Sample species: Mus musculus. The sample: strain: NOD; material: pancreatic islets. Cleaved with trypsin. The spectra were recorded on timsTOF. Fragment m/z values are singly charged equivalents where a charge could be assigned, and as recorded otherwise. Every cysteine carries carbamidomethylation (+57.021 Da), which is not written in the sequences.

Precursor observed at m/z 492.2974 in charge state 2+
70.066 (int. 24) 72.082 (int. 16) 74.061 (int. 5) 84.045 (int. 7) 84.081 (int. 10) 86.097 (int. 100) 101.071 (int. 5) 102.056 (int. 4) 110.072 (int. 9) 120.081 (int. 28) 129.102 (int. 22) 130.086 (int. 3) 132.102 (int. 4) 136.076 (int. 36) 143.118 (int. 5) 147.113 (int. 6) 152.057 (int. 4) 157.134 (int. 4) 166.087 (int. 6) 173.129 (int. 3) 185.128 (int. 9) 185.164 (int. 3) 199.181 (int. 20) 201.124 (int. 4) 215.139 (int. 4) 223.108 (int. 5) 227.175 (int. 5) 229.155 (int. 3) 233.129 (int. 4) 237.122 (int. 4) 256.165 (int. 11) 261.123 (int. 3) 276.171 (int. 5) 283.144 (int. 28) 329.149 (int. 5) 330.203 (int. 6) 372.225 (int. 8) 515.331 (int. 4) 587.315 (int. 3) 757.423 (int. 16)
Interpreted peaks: 147.113 (y1) | 372.225 (y4) | 587.315 (y6) | 757.423 (y8) | 227.175 (b2) | 129.102 (y1-H2O) | 130.086 (y1-NH3) | 199.181 (a2) | 215.139 (internal-IT) | 70.066 (imm(P)) | 74.061 (imm(T)) | 84.081 (imm(K-NH3)) | 86.097 (imm(L/I))
Candidates, best first:
  ILGITNPAGK, 0.65
Neutral mass: 982.580 Da